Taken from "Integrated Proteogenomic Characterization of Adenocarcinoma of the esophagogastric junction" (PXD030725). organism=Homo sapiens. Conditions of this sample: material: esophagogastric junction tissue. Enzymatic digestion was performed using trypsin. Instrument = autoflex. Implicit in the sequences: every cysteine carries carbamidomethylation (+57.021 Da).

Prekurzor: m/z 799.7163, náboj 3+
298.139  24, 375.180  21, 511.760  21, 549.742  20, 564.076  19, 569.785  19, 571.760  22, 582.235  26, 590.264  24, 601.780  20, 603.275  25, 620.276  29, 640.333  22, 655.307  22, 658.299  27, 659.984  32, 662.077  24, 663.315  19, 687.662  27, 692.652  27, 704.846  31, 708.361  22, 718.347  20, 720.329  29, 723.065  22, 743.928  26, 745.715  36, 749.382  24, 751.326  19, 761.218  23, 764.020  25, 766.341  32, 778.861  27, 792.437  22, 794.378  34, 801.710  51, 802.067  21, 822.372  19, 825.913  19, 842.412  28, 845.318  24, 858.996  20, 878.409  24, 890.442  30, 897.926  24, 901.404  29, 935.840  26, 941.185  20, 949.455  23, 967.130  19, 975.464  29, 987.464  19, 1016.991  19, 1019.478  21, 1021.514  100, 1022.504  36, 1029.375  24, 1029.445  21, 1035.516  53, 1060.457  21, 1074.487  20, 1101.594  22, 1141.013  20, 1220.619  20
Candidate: VNFSPPGDTNSLFPGTWYLER, tentative
What each peak is: 1021.514 y(8), 878.409 y(15)(2+), 975.464 y(17)(2+), 1029.445 b(10), 375.180 y(5)-NH3(2+), 1141.013 y(20)-NH3(2+)